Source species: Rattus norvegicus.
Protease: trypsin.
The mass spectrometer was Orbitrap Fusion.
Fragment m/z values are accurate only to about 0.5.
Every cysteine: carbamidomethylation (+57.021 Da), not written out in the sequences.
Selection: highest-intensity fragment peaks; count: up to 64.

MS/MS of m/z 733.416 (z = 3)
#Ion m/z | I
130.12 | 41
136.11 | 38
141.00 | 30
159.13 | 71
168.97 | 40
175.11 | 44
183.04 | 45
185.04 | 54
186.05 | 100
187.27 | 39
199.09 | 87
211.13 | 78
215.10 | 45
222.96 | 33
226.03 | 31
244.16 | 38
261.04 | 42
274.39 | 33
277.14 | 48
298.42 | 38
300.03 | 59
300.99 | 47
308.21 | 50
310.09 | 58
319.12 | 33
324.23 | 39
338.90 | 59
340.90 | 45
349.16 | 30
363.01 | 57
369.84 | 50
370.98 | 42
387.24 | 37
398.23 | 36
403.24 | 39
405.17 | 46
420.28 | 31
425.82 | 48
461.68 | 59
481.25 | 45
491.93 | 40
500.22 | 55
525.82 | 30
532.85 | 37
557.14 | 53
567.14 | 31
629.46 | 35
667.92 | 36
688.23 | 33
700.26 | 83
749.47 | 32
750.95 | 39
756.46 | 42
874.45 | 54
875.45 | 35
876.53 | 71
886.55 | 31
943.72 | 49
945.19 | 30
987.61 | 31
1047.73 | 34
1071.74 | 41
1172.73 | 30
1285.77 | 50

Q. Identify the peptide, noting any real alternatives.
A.
1. ANLAAYVPLLTQGWAEILVR: high

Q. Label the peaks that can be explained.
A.
- 186.05: b2
- 700.26: y6 or y12++
- 159.13: Imm-W
- 500.22: y4
- 1285.77: y11
- 175.11: y1
- 1071.74: y9
- 136.11: Imm-Y
- 387.24: y3
- 629.46: y5
- 886.55: y7
- 141.00: b3-H2O++
- 1172.73: y10